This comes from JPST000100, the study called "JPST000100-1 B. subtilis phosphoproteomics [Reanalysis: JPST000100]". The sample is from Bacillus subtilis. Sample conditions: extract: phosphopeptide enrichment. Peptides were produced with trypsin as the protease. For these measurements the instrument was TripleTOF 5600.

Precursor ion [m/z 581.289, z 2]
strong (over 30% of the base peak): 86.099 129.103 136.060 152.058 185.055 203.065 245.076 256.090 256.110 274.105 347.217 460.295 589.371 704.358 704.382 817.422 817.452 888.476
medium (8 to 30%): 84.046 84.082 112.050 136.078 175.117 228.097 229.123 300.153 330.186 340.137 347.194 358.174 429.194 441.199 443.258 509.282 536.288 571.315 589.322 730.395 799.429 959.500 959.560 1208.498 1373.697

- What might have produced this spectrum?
  - DSAAIDEITAR - confident, 99%

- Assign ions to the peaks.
  - imm L/I, 86.099
- y1, 175.117
- b2-H2O, 185.055
- b2, 203.065
- int. DE, 245.076
- b3-H2O, 256.090
- b3, 274.105
- int. AID, 300.153
- int. AIDE, 429.194
- y4-NH3, 443.258
- y4, 460.295
- y5-H2O, 571.315
- y5, 589.322
- y6, 704.358
- y7-H2O, 799.429
- y7, 817.452
- y8, 888.476
- y9, 959.500

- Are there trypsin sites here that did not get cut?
  None present.